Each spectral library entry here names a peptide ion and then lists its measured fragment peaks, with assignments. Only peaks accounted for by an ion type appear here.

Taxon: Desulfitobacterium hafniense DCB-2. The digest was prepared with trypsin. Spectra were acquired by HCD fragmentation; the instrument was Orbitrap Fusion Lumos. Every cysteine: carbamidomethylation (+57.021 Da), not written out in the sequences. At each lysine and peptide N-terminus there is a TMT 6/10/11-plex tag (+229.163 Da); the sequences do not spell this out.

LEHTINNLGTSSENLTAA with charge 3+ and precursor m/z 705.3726
102.055 7 imm E
110.072 16 imm H
161.093 8 y2
230.171 100 tag ion
305.183 10 b3++
315.261 17 a1
342.179 9 internal-INN
343.256 21 b1
346.701 7 b4-H2O++
355.707 17 b4++
400.221 18 internal-NLTA
444.302 5 a2
469.271 10 b6++
472.299 12 b2
517.288 5 b7-H2O++
526.293 41 b7++
548.277 5 y16+++
582.835 10 b8++
609.359 10 b3
611.346 10 b9++
652.863 6 b10-H2O++
692.395 4 b4-H2O
696.387 7 b11-H2O++
710.409 13 b4
823.492 11 b5
1051.576 6 b7
1052.576 6 b7 13C
Match confidence: 99%